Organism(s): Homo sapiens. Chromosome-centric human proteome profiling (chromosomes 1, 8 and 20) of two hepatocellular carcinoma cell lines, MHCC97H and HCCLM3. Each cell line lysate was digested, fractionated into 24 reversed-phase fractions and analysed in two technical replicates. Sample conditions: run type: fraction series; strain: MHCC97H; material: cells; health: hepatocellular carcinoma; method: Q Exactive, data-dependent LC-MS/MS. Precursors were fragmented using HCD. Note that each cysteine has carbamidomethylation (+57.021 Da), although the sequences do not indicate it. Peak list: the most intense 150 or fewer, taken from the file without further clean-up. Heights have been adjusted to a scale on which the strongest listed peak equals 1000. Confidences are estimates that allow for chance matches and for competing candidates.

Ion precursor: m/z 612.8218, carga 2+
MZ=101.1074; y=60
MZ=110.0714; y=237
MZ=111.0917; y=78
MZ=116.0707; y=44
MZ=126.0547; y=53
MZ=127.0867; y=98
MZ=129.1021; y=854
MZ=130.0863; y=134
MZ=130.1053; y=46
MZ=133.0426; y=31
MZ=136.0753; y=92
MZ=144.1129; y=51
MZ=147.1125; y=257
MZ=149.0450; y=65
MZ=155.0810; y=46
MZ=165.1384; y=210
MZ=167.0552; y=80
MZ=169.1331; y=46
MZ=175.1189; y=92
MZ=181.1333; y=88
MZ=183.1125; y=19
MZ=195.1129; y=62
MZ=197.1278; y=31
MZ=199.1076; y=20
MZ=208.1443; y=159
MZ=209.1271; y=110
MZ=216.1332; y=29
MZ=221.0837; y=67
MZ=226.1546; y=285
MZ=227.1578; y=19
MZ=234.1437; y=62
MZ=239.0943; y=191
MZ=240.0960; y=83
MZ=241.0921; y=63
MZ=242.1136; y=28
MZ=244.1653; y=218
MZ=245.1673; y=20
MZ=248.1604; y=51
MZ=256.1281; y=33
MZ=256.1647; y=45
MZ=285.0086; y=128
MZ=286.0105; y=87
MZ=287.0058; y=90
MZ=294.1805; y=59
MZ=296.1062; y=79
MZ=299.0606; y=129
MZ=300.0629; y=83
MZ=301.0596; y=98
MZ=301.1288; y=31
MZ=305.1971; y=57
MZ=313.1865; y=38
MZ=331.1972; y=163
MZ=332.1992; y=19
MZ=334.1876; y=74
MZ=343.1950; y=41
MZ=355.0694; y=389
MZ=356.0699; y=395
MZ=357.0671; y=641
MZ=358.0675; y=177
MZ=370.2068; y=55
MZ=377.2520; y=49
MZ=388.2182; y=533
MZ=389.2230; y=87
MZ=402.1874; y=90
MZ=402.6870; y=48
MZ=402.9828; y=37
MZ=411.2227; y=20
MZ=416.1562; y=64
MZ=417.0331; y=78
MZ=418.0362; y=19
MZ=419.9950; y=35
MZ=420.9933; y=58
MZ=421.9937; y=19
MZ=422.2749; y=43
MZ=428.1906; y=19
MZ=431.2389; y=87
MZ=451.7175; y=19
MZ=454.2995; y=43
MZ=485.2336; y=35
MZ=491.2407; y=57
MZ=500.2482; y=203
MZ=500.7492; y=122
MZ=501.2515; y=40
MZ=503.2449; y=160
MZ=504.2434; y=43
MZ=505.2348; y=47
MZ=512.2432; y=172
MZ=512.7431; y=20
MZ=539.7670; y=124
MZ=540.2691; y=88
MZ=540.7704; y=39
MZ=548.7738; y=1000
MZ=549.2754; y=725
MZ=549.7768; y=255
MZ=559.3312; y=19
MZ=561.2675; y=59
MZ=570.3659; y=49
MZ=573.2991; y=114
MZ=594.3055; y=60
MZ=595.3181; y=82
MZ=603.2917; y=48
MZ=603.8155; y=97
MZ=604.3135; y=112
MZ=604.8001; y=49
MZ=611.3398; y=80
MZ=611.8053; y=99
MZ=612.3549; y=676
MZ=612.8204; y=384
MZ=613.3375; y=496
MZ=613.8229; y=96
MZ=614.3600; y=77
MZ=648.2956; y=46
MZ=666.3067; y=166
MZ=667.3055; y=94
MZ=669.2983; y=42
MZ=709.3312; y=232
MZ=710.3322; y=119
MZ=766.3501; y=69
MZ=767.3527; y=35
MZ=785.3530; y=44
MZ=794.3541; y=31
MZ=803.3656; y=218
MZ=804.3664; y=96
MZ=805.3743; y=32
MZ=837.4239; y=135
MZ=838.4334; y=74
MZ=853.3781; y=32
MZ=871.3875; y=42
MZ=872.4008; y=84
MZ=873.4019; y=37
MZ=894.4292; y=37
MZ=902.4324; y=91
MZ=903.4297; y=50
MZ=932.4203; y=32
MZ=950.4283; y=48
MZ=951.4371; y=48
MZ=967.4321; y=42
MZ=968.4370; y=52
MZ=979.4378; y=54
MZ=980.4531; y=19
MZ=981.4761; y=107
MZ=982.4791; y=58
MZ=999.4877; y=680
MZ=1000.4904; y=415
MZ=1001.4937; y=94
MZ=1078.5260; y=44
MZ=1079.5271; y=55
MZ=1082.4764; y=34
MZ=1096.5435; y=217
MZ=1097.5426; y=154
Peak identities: 147.1125 (y1) | 234.1437 (y2) | 331.1972 (y3) | 388.2182 (y4) | 503.2449 (y5) | 666.3067 (y6) | 803.3656 (y7) | 402.1874 (y7^2+) | 902.4324 (y8) | 451.7175 (y8^2+) | 999.4877 (y9) | 500.2482 (y9^2+) | 1096.5435 (y10) | 548.7738 (y10^2+) | 226.1546 (b2) | 422.2749 (b4) | 559.3312 (b5) | 837.4239 (b7) | 1078.5260 (b10) | 539.7670 (b10^2+) | 129.1021 (y1-18) | 130.0863 (y1-17) | 216.1332 (y2-18) | 313.1865 (y3-18) | 370.2068 (y4-18) | 485.2336 (y5-18) | 648.2956 (y6-18) | 785.3530 (y7-18) | 981.4761 (y9-18) | 491.2407 (y9-18^2+) | 208.1443 (b2-18) | 209.1271 (b2-17) | 305.1971 (b3-18) | 101.1074 (a1) | 603.8155 (precursor-18^2+) | 604.3135 (precursor-17^2+) | 612.8204 (precursor^2+) | 127.0867 (GP-28 internal) | 155.0810 (GP internal) | 169.1331 (PV-28 internal) | 195.1129 (PP internal) | 197.1278 (PV internal) | 242.1136 (GPS internal) | 294.1805 (PPV internal) | 301.1288 (HY internal) | 334.1876 (PVH internal) | 416.1562 (HYN[+0.9840] internal) | 431.2389 (PPVH internal) | 594.3055 (PPVHY internal) | 669.2983 (PVHYN[+0.9840]G internal) | 709.3312 (PPVHYN[+0.9840] internal) | 110.0714 (immonium H) | 136.0753 (immonium Y) | 130.1053 (y1-18 13C) | 227.1578 (b2 13C) | 332.1992 (y3 13C) | 389.2230 (y4 13C) | 402.6870 (y7^2+ 13C) | 500.7492 (y9^2+ 13C) | 501.2515 (y9^2+ 13C2) | 504.2434 (y5 13C) | 540.2691 (b10^2+ 13C) | 540.7704 (b10^2+ 13C2) | 549.2754 (y10^2+ 13C) | 549.7768 (y10^2+ 13C2) | 667.3055 (y6 13C) | 710.3322 (PPVHYN[+0.9840] internal 13C) | 804.3664 (y7 13C) | 805.3743 (y7 13C2) | 838.4334 (b7 13C) | 903.4297 (y8 13C) | 982.4791 (y9-18 13C) | 1000.4904 (y9 13C) | 1001.4937 (y9 13C2) | 1079.5271 (b10 13C) | 1097.5426 (y10 13C)
Top candidate: KPPVHYN[+0.9840]GPSK
Probability correct: 0.99
Could also be: none
Mods: deamidation on N7
Explained intensity: 60%
Bonds covered: 10 of 10
Organism: Homo sapiens
Measured neutral mass: 1223.629 Da
Order taken from the database: none